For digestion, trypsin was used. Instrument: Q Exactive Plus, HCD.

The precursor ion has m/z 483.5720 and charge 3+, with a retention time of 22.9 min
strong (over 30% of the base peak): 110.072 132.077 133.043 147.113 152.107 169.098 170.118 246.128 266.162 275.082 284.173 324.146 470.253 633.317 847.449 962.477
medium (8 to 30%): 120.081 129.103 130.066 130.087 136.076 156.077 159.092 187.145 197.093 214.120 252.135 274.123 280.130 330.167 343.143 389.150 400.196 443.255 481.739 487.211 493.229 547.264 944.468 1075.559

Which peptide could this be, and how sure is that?
VNC[Carbamidomethyl]LDK[hydroxyisobutyryl]YWHK (probable)

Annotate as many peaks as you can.
y1+ at 147.113, y2+ at 284.173, y3+ at 470.253, y4+ at 633.317, y5+ at 847.449, y6+ at 962.477, y6++ at 481.739, y7+ at 1075.559, b2+ at 214.120, y1-H2O+ at 129.103, y1-NH3+ at 130.087, y2-H2O+ at 266.162, y6-H2O+ at 944.468, b2-NH3+ at 197.093, int. C[Carbamidomethyl]L-CO at 246.128, int. C[Carbamidomethyl]L at 274.123, int. NC[Carbamidomethyl] at 275.082, int. WH at 324.146, int. DK[hydroxyisobutyryl] at 330.167, int. C[Carbamidomethyl]LD at 389.150, int. LDK[hydroxyisobutyryl] at 443.255, int. YWH at 487.211, int. DK[hydroxyisobutyryl]Y at 493.229, imm H at 110.072, imm C(cam) at 133.043, imm Y at 136.076, imm W at 159.092